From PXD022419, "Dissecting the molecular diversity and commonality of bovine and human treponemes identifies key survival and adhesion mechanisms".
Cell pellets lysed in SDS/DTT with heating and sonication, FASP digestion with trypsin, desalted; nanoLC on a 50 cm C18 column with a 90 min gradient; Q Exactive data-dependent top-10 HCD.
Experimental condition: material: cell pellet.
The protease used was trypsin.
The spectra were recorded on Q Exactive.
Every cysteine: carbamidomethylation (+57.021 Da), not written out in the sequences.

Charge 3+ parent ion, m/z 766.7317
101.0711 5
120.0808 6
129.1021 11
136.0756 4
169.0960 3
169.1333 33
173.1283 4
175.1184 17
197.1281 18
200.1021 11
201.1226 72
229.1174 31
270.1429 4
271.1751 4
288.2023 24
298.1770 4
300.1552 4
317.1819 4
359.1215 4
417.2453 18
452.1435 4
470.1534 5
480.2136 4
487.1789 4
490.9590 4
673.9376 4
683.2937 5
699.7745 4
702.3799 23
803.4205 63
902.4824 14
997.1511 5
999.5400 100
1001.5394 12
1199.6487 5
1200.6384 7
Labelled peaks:
ion	m/z
y1	175.1184
y2	288.2023
y3	417.2453
y6	702.3799
y7	803.4205
y8	902.4824
y9	999.5400
y11	1199.6487
b2	229.1174
b3	300.1552
y2-NH3	271.1751
a2	201.1226
int(PV-CO)	169.1333
int(PV)	197.1281
int(AQ)	200.1021
int(SLP)	298.1770
int(GEGD)	359.1215
Imm-Q	101.0711
Rank 1: DIAQGEGDLTVSLPVTGLDEIR
Confidence: 90%
Modified residues: none
Chemical formula: C98H164N26O37
Calculated mass: 2297.1751 Da
Precursor error: -0.8 ppm
Explained intensity: 83%
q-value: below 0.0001